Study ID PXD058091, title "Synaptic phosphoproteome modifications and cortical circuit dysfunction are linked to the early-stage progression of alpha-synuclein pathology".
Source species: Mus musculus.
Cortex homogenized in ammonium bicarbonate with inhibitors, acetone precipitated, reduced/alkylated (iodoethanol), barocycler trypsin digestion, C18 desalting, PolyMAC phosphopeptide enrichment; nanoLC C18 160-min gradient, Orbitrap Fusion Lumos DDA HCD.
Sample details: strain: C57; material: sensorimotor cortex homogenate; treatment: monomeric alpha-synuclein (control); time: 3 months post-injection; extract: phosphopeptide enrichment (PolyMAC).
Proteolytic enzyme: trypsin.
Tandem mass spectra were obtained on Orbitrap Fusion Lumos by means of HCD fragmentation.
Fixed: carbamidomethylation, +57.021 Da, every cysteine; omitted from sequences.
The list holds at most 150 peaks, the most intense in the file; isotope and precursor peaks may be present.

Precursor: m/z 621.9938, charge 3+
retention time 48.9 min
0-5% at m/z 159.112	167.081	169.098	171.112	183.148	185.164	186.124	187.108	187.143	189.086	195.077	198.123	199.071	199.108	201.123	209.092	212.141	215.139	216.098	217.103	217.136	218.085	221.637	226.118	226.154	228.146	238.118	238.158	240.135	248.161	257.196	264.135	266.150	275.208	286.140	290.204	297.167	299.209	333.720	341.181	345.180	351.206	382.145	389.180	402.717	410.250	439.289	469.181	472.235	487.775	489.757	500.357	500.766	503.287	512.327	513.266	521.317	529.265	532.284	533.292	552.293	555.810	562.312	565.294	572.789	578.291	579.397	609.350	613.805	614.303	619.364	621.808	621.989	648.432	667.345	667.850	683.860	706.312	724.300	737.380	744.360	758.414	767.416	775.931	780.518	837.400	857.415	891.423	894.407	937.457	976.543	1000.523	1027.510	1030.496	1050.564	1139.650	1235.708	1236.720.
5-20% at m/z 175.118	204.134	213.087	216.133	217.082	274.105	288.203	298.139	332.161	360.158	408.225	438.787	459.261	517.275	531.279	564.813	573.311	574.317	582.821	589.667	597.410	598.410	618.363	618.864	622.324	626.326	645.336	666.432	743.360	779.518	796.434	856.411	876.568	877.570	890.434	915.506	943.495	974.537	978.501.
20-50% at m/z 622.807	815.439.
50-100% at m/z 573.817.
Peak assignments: 683.860 (y10++), 169.098 (b2), 298.139 (b3), 645.336 (b6), 758.414 (b7), 1000.523 (b9)
Putative peptide: APESLFLLEEM(+15.99)RERK (strong, 90%)
PTMs: oxidation on M11
Formula: C81H134N22O26S
Explained intensity: 3%
Bonds covered: 6 of 14
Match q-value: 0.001
Species: Mus musculus
Residues whose order the peaks leave open: A1-P2, S4-L5, L8-E9, E10-K15